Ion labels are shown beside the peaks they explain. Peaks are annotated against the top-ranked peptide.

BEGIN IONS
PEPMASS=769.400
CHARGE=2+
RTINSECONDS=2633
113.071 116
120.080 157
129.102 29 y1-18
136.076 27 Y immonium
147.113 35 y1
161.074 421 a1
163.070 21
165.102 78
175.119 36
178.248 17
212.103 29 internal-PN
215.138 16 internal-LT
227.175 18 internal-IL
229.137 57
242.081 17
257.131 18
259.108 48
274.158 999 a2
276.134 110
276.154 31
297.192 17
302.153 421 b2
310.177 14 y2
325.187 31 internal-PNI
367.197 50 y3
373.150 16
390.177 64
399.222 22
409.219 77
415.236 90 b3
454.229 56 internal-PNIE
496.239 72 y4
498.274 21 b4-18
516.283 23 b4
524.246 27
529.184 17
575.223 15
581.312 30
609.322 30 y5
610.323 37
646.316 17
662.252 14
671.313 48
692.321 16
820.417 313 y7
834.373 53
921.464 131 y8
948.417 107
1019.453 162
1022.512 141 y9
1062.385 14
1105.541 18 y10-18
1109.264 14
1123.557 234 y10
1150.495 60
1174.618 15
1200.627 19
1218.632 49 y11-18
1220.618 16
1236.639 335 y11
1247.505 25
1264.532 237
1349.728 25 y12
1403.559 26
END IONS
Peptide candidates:
  (cam)-MILTTTPNIEGYK | 60%
  M(cam)ILTTTPNIEGYK | 30%
Observed mass: 1536.785 Da

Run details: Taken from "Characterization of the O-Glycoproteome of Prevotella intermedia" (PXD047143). The sample material stems from Prevotella intermedia ATCC 25611 = DSM 20706. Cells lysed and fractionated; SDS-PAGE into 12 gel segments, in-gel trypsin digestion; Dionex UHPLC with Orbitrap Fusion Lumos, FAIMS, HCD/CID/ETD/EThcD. The sample: strain: ATCC 25611. enzyme=trypsin. Data acquired on Orbitrap Fusion Lumos.